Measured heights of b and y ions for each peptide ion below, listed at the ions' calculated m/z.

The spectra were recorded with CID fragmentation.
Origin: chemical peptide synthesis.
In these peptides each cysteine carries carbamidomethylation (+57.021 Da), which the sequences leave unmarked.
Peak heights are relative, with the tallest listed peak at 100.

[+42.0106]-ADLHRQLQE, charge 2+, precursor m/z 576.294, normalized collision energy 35
- {276.119, 4} (y2)
- {342.166, 1} (b3)
- {382.196, 6} (b6 2+)
- {389.203, 9} (y3)
- {405.714, 10} (y6 2+)
- {438.738, 15} (b7 2+)
- {462.257, 25} (y7 2+)
- {479.225, 10} (b4)
- {502.767, 100} (b8 2+)
- {517.262, 1} (y4)
- {519.770, 8} (y8 2+)
- {635.326, 7} (b5)
- {673.363, 20} (y5)
- {763.385, 7} (b6)
- {810.422, 15} (y6)
- {876.469, 25} (b7)
- {1004.527, 1} (b8)

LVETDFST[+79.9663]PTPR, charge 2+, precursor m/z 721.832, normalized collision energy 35
- {213.160, 12} (b2)
- {272.172, 33} (y2)
- {342.202, 19} (b3)
- {369.663, 3} (y6 2+)
- {373.219, 7} (y3)
- {443.250, 14} (b4)
- {470.272, 100} (y4)
- {500.710, 4} (y8 2+)
- {551.234, 6} (y9 2+)
- {558.277, 40} (b5)
- {615.756, 51} (y10 2+)
- {651.286, 46} (y5)
- {665.290, 17} (y11 2+)
- {705.345, 49} (b6)
- {738.318, 71} (y6)
- {792.377, 13} (b7)
- {885.387, 64} (y7)
- {973.391, 6} (b8)
- {1000.414, 45} (y8)
- {1070.444, 1} (b9)
- {1101.461, 58} (y9)
- {1171.492, 4} (b10)
- {1230.504, 42} (y10)
- {1268.545, 2} (b11)

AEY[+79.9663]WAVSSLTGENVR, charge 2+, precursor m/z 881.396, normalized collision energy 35
- {274.187, 2} (y2)
- {388.230, 11} (y3)
- {444.117, 11} (b3)
- {517.273, 7} (y4)
- {531.283, 2} (y10 2+)
- {574.294, 41} (y5)
- {630.196, 9} (b4)
- {659.841, 2} (y12 2+)
- {675.342, 43} (y6)
- {701.233, 21} (b5)
- {781.356, 7} (y13 2+)
- {788.426, 20} (y7)
- {800.302, 54} (b6)
- {845.877, 8} (y14 2+)
- {875.458, 17} (y8)
- {887.333, 3} (b7)
- {962.490, 100} (y9)
- {974.366, 5} (b8)
- {1061.559, 32} (y10)
- {1087.450, 10} (b9)
- {1132.596, 20} (y11)
- {1188.497, 13} (b10)
- {1245.519, 3} (b11)
- {1318.675, 12} (y12)
- {1374.561, 8} (b12)
- {1488.604, 4} (b13)
- {1587.673, 8} (b14)

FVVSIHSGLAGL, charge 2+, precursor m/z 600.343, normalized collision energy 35
- {189.123, 7} (y2)
- {247.144, 39} (b2)
- {260.160, 7} (y3)
- {327.682, 1} (y7 2+)
- {342.197, 2} (b6 2+)
- {346.213, 12} (b3)
- {373.245, 3} (y4)
- {384.224, 2} (y8 2+)
- {385.713, 1} (b7 2+)
- {414.224, 1} (b8 2+)
- {427.740, 2} (y9 2+)
- {430.266, 5} (y5)
- {433.245, 5} (b4)
- {470.766, 6} (b9 2+)
- {477.274, 20} (y10 2+)
- {506.285, 13} (b10 2+)
- {517.298, 11} (y6)
- {526.809, 16} (y11 2+)
- {534.795, 36} (b11 2+)
- {546.329, 10} (b5)
- {654.357, 20} (y7)
- {683.388, 9} (b6)
- {767.441, 16} (y8)
- {770.420, 4} (b7)
- {827.441, 12} (b8)
- {854.473, 53} (y9)
- {940.525, 28} (b9)
- {953.541, 100} (y10)
- {1011.562, 38} (b10)
- {1052.610, 2} (y11)
- {1068.584, 8} (b11)

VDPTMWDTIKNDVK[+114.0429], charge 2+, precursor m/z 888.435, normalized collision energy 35
- {261.156, 6} (y1)
- {312.155, 1} (b3)
- {360.224, 7} (y2)
- {413.203, 1} (b4)
- {475.251, 3} (y3)
- {523.777, 1} (y8 2+)
- {544.244, 11} (b5)
- {589.294, 7} (y4)
- {594.292, 2} (b10 2+)
- {616.817, 2} (y9 2+)
- {708.827, 2} (b12 2+)
- {717.389, 24} (y5)
- {730.323, 13} (b6)
- {732.861, 2} (y11 2+)
- {758.361, 2} (b13 2+)
- {781.388, 100} (y12 2+)
- {830.473, 15} (y6)
- {838.901, 8} (y13 2+)
- {845.350, 15} (b7)
- {931.521, 14} (y7)
- {946.398, 3} (b8)
- {1046.548, 14} (y8)
- {1059.482, 20} (b9)
- {1187.577, 2} (b10)
- {1232.627, 23} (y9)
- {1301.620, 10} (b11)
- {1363.667, 6} (y10)
- {1416.646, 9} (b12)
- {1464.715, 2} (y11)
- {1515.715, 30} (b13)

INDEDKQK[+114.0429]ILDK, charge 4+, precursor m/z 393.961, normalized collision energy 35
- {147.113, 3} (y1)
- {228.134, 6} (b2)
- {244.658, 2} (y4 2+)
- {262.140, 6} (y2)
- {329.538, 4} (y7 3+)
- {343.161, 4} (b3)
- {358.167, 1} (b6 2+)
- {362.512, 7} (b8 3+)
- {365.727, 19} (y5 2+)
- {367.880, 10} (y8 3+)
- {375.224, 58} (y3)
- {400.207, 2} (b9 3+)
- {410.894, 1} (y9 3+)
- {422.196, 2} (b7 2+)
- {429.756, 1} (y6 2+)
- {437.902, 2} (b10 3+)
- {449.237, 21} (y10 3+)
- {472.204, 12} (b4)
- {476.244, 11} (b11 3+)
- {487.251, 100} (y11 3+)
- {493.803, 2} (y7 2+)
- {543.265, 4} (b8 2+)
- {551.317, 9} (y8 2+)
- {587.231, 2} (b5)
- {599.807, 1} (b9 2+)
- {615.838, 9} (y9 2+)
- {656.349, 1} (b10 2+)
- {673.352, 4} (y10 2+)

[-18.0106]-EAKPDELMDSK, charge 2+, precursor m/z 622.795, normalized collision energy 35
- {234.145, 40} (y2)
- {311.171, 3} (b3)
- {349.172, 7} (y3)
- {408.224, 3} (b4)
- {467.713, 3} (y8 2+)
- {480.212, 10} (y4)
- {523.251, 22} (b5)
- {531.760, 11} (y9 2+)
- {593.296, 15} (y5)
- {652.294, 6} (b6)
- {722.339, 19} (y6)
- {765.378, 7} (b7)
- {837.366, 6} (y7)
- {896.418, 7} (b8)
- {934.419, 88} (y8)
- {1011.445, 100} (b9)
- {1098.477, 4} (b10)

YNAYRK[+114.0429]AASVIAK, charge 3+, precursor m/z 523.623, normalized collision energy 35
- {218.150, 1} (y2)
- {278.114, 13} (b2)
- {331.234, 2} (y3)
- {349.151, 4} (b3)
- {430.302, 2} (y4)
- {451.277, 1} (y8 2+)
- {455.730, 3} (b6 2+)
- {491.249, 5} (b7 2+)
- {512.214, 17} (b4)
- {517.334, 5} (y5)
- {529.327, 4} (y9 2+)
- {588.372, 13} (y6)
- {610.859, 31} (y10 2+)
- {646.378, 100} (y11 2+)
- {659.409, 5} (y7)
- {668.315, 1} (b5)
- {676.359, 1} (b11 2+)
- {703.399, 18} (y12 2+)
- {711.878, 2} (b12 2+)

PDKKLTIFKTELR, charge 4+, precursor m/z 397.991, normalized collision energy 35
- {175.119, 6} (y1)
- {194.792, 1} (b5 3+)
- {213.087, 30} (b2)
- {235.142, 17} (b4 2+)
- {259.650, 16} (y4 2+)
- {288.203, 55} (y2)
- {291.684, 25} (b5 2+)
- {315.192, 3} (b8 3+)
- {323.698, 9} (y5 2+)
- {336.534, 4} (y8 3+)
- {341.182, 12} (b3)
- {342.208, 13} (b6 2+)
- {357.890, 9} (b9 3+)
- {391.573, 7} (b10 3+)
- {417.246, 46} (y3)
- {434.587, 6} (b11 3+)
- {453.774, 61} (y7 2+)
- {459.626, 100} (y11 3+)
- {469.277, 12} (b4)
- {472.284, 16} (b8 2+)
- {497.968, 90} (y12 3+)
- {504.298, 52} (y8 2+)
- {518.293, 45} (y4)
- {536.332, 49} (b9 2+)
- {560.840, 26} (y9 2+)
- {582.361, 4} (b5)
- {624.887, 19} (y10 2+)
- {646.388, 9} (y5)
- {683.409, 1} (b6)
- {793.457, 6} (y6)
- {796.493, 4} (b7)
- {943.561, 7} (b8)

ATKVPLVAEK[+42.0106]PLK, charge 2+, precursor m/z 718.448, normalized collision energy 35
- {301.187, 5} (b3)
- {357.250, 2} (y3)
- {364.221, 2} (y6 2+)
- {400.255, 30} (b4)
- {518.824, 2} (y9 2+)
- {527.355, 3} (y4)
- {568.358, 1} (y10 2+)
- {610.392, 1} (b6)
- {632.405, 4} (y11 2+)
- {656.398, 2} (y5)
- {709.461, 9} (b7)
- {727.435, 5} (y6)
- {780.498, 1} (b8)
- {826.503, 2} (y7)
- {909.540, 2} (b9)
- {939.587, 1} (y8)
- {1036.640, 100} (y9)
- {1079.646, 3} (b10)
- {1135.708, 9} (y10)
- {1289.783, 2} (b12)

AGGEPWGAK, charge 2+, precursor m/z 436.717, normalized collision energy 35
- {129.066, 3} (b2)
- {147.113, 2} (y1)
- {186.087, 4} (b3)
- {275.171, 6} (y3)
- {279.655, 3} (y5 2+)
- {315.130, 34} (b4)
- {372.687, 6} (y7 2+)
- {401.198, 9} (y8 2+)
- {461.251, 2} (y4)
- {558.303, 100} (y5)
- {598.262, 5} (b6)
- {687.346, 5} (y6)
- {726.321, 5} (b8)
- {744.367, 31} (y7)
- {801.389, 12} (y8)